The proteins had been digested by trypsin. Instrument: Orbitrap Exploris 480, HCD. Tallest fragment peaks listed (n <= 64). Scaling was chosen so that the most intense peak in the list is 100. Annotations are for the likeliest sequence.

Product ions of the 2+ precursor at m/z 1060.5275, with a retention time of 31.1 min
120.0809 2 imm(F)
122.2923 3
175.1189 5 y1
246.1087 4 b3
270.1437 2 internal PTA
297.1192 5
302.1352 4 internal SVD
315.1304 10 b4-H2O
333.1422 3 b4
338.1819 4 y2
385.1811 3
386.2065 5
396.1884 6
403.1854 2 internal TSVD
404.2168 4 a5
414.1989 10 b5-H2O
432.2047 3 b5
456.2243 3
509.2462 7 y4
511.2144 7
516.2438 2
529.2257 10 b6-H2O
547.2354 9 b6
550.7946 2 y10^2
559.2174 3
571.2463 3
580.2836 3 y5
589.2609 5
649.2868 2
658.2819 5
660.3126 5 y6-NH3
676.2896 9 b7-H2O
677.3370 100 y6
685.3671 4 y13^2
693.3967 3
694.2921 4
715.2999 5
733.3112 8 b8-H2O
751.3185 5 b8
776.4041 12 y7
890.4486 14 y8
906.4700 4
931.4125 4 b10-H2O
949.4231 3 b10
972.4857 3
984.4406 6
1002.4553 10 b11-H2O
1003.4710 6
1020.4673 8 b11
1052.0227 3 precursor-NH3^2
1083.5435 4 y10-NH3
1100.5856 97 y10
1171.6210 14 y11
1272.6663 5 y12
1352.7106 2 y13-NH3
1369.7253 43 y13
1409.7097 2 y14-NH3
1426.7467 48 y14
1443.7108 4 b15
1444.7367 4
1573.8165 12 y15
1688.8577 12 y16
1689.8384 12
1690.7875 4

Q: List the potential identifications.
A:
  SGTSVDFGPTAPINVPAGNYR (prob. 99%)

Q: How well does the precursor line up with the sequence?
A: theoretical_mz=1060.5240; error=+3.3 ppm.

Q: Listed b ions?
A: b3, b4, b5, b6, b8, b10, b11 and b15.

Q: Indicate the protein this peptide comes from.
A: Conserved repeat domain protein (Celly_3091, F0RDG6, Cellulophaga lytica), residues 3487 to 3507.